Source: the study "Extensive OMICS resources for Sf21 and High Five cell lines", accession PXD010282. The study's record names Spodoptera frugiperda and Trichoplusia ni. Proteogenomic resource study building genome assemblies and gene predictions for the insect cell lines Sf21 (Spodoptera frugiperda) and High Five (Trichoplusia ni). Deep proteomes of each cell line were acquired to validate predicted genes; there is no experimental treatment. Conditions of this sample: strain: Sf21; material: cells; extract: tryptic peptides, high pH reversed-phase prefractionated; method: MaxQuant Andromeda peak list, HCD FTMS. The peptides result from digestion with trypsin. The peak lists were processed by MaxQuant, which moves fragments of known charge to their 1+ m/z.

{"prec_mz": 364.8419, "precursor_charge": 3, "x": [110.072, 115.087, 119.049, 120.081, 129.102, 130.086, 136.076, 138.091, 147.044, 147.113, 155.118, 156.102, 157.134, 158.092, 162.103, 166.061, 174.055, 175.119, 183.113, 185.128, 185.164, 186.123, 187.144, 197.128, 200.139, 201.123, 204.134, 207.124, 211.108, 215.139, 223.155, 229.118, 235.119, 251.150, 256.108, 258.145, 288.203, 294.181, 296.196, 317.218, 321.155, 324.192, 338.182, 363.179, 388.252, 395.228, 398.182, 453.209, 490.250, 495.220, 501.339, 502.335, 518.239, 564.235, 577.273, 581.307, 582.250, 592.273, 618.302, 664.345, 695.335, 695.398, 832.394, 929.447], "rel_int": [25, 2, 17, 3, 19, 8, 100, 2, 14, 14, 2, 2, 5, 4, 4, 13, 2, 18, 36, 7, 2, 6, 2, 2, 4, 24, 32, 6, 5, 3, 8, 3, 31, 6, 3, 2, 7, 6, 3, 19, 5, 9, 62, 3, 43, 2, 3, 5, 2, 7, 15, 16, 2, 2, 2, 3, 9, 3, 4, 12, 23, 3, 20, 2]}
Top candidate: YPHIEDYR - near certain, 99%
Molecular formula: C50H69N13O15 | Precursor error: +0.2 ppm | Bonds covered: 7 of 7 | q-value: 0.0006 | From protein: Proteasome activator complex subunit 3 isoform X1 (LOC118268860, A0A9R0D430) | Species: Spodoptera frugiperda | Stretches of unproven order: none
Annotation: immonium Y at 136.076 | y2 at 338.182 | immonium H at 110.072 | y5 at 695.335 | y6 at 832.394 | y1 at 175.119 | y4 at 582.250 | internal HIED at 495.220 | y3 at 453.209 | y2-NH3 at 321.155 | y1-NH3 at 158.092 | b3 at 398.182 | internal PHIED at 592.273 | y7 at 929.447 | y4-H2O at 564.235